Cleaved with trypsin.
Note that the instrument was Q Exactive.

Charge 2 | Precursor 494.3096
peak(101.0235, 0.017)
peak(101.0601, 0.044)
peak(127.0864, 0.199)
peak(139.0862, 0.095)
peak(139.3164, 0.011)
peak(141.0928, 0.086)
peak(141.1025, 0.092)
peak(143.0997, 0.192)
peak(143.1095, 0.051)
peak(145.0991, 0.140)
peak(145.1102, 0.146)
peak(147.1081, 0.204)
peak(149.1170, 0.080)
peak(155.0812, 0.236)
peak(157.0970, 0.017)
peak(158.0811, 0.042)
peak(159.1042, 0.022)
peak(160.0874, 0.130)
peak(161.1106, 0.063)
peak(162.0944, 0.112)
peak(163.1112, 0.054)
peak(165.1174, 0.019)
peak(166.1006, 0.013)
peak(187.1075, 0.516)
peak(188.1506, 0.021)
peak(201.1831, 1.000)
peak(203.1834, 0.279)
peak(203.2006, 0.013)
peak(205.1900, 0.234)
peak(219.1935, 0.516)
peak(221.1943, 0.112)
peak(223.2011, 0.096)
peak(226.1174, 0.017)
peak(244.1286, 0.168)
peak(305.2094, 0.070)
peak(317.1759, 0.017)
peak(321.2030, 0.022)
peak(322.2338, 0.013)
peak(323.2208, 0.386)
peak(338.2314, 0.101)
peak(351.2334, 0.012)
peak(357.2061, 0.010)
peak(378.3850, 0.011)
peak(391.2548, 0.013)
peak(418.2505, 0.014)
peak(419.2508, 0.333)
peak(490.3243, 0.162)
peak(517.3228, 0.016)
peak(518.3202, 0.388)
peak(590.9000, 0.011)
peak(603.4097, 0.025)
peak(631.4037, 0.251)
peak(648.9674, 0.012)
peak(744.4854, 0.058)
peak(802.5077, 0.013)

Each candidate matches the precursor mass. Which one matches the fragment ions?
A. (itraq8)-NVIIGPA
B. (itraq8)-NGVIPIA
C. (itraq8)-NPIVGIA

(itraq8)-NVIIGPA (A).

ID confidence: 90%
Annotation:
187.1075 y2
226.1174 y3-18
244.1286 y3
305.2094 intact tag
357.2061 y4
391.2548 a1
419.2508 b1
490.3243 a2
518.3202 b2
603.4097 a3
631.4037 b3
744.4854 b4